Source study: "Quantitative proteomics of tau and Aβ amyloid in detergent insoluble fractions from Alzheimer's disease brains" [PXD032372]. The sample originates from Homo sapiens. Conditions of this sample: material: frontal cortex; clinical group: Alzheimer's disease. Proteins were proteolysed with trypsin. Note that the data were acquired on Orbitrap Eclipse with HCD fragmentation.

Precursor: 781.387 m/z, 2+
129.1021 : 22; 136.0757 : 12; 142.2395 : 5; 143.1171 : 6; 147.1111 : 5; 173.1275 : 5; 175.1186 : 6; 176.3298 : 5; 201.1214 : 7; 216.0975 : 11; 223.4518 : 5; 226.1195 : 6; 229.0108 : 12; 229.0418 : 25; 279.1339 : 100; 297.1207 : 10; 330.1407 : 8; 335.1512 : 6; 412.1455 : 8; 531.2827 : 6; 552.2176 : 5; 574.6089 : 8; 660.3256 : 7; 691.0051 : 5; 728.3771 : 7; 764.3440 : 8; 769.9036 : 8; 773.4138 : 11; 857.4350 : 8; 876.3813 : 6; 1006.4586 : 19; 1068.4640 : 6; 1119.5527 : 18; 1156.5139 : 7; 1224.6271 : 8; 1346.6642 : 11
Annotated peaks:
mz,ion
175.1186,y1
216.0975,b2
330.1407,b3
335.1512,y2
764.3440,y6
1006.4586,y8
1119.5527,y9
1346.6642,y11
Ranked matches:
- SQNIIEINISDC[+57.0215]R [high, 99%]
Molecular formula: C63H108N20O24S
Calculated mass: 1560.7566 Da
Explained intensity: 21%
Bonds covered: 7 of 12
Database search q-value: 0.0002
Protein's organism: Homo sapiens
Stretches of unproven order: S1-Q2, E6-I7, N8-D11